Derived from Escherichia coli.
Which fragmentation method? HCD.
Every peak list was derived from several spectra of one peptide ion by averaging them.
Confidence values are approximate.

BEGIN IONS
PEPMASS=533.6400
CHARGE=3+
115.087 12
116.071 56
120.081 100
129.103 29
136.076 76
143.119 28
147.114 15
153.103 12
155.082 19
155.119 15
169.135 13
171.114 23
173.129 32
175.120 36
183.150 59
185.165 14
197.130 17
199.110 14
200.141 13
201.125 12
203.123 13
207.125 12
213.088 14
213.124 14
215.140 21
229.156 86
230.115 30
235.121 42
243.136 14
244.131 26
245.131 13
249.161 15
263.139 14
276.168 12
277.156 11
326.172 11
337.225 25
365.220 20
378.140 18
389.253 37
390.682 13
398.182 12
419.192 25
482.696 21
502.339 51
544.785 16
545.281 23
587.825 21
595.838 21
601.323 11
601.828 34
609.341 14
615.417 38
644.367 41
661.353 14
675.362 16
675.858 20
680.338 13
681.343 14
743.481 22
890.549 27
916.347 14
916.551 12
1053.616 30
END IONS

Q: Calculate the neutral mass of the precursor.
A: The calculation (m/z − 1.00728) × 3 returns 1597.898 Da.

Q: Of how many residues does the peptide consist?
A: 13 residues.

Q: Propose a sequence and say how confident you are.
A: TPLPHYFQLLLTR - 99%

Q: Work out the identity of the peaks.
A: 175.12 y1 +R, 276.17 y2 +T, 389.25 y3 +L, 502.34 y4 +L, 615.42 y5 +L, 743.48 y6 +Q, 890.55 y7 +F, 1053.62 y8 +Y, 595.84 y9²⁺ +H, 644.37 y10²⁺ +P, 199.11 b2 +TP, 171.11 a2, 398.18 PHY internal, 120.08 Imm-F, 136.08 Imm-Y